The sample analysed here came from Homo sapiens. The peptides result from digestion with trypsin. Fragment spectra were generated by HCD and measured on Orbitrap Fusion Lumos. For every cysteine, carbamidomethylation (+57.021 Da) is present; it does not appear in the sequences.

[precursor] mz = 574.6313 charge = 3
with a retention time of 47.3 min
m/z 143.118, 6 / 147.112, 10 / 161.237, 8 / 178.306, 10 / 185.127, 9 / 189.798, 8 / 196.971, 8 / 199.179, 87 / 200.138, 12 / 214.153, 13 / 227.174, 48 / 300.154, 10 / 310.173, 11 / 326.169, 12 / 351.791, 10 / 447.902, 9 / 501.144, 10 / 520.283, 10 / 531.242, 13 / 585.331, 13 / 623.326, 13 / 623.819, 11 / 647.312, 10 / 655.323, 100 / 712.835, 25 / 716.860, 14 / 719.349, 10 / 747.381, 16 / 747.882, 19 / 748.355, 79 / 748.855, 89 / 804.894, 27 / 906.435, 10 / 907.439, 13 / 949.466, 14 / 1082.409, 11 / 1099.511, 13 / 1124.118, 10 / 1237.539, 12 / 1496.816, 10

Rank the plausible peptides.
ILADPLDQM(ox)KAEAYK
Probability correct: 0.99
Other contenders: none found

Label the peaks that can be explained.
[(147.112, "y1"), (185.127, "internal LA"), (199.179, "a2"), (200.138, "internal KA"), (227.174, "b2"), (300.154, "internal LAD"), (310.173, "y2"), (326.169, "internal DPL"), (623.326, "y11-CH4SO^2"), (655.323, "y11^2"), (712.835, "y12^2"), (748.355, "y13^2"), (748.855, "y13^2 13C"), (804.894, "y14^2"), (1099.511, "y9")]